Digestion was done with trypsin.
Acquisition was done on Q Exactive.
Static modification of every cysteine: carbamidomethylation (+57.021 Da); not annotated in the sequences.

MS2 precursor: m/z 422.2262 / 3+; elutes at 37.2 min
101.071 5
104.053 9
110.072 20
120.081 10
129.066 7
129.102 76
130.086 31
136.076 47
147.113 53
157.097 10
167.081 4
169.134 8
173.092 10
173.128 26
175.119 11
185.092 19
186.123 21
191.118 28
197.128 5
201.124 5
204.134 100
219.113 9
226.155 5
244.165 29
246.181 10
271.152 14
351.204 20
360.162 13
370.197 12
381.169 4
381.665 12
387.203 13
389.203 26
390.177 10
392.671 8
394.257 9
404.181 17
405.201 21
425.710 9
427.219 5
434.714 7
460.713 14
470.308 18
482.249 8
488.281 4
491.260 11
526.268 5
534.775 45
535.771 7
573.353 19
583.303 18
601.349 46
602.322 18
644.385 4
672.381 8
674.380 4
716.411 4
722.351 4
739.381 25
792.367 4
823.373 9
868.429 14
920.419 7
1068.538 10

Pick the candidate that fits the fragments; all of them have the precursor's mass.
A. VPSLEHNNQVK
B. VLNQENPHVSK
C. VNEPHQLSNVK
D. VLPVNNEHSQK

The answer is A. Matching the b and y ions to the spectrum gives 14 for A, 2 for B, 3 for C and 2 for D.

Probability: 0.99
Identified fragments:
| m/z | ion |
|---|---|
| 147.113 | y1 |
| 246.181 | y2 |
| 488.281 | y4 |
| 602.322 | y5 |
| 739.381 | y6 |
| 370.197 | y6++ |
| 868.429 | y7 |
| 434.714 | y7++ |
| 491.260 | y8++ |
| 1068.538 | y9 |
| 534.775 | y9++ |
| 583.303 | y10++ |
| 197.128 | b2 |
| 389.203 | b7++ |
| 129.102 | y1-H2O |
| 130.086 | y1-NH3 |
| 722.351 | y6-NH3 |
| 425.710 | y7-H2O++ |
| 482.249 | y8-H2O++ |
| 526.268 | y9-NH3++ |
| 169.134 | a2 |
| 427.219 | internal PSLE |
| 101.071 | immonium Q |
| 110.072 | immonium H |